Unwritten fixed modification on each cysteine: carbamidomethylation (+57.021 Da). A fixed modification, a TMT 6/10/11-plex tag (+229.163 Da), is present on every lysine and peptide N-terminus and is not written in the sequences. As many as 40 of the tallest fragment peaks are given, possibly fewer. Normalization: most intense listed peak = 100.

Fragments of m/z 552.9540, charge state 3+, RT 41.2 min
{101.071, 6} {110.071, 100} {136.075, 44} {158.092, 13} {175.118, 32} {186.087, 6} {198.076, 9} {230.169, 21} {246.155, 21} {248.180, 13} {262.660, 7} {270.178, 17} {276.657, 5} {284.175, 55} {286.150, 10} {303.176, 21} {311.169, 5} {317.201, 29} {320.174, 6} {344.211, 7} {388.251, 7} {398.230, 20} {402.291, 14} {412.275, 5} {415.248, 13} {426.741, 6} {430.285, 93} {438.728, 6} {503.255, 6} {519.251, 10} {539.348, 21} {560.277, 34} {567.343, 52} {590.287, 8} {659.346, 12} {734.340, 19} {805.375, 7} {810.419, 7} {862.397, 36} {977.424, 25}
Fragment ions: y1 +R (175.118), y2 +Q (303.176), y4 +SE (519.251), y5 +A (590.287), y7 +GS (734.340), y8 +A (805.375), y9 +G (862.397), y10 +N[Deamidated] (977.424), b1 +S (317.201), b2 +L (430.285), b3 +H (567.343), b3++ (284.175), b5++ +IN[Deamidated] (398.230), b6++ +G (426.741), y1-NH3 (158.092), y2-NH3 (286.150), b2-H2O (412.275), a2 (402.291), a3 (539.348), int. GAG (186.087), imm Q (101.071), imm H (110.071), whole tag (230.169)
Top candidate: SLHIN[Deamidated]GAGSASEQR
Confidence: 99%
Close rivals: -
Modified residues: deamidation on N5
Formula: C65[13C]4H114N21[15N]O25
Intensity explained: 74%
Backbone bonds with an ion: 11 of 13
Protein: Serine/threonine-protein kinase 10 (Stk10, O55098)
Protein's organism: Mus musculus
Neutral mass: 1655.840 Da
Residues the ladder does not order: G8-S9, S11-E12

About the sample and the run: Organism of origin: Mus musculus. Recorded for this sample: material: CD4+ T cell blasts; extract: streptavidin affinity purification; mixed: p110δ-AviTag vs control pull-down, unstimulated vs TCR-stimulated. Proteins were digested with trypsin. Acquisition: HCD on Q Exactive Plus.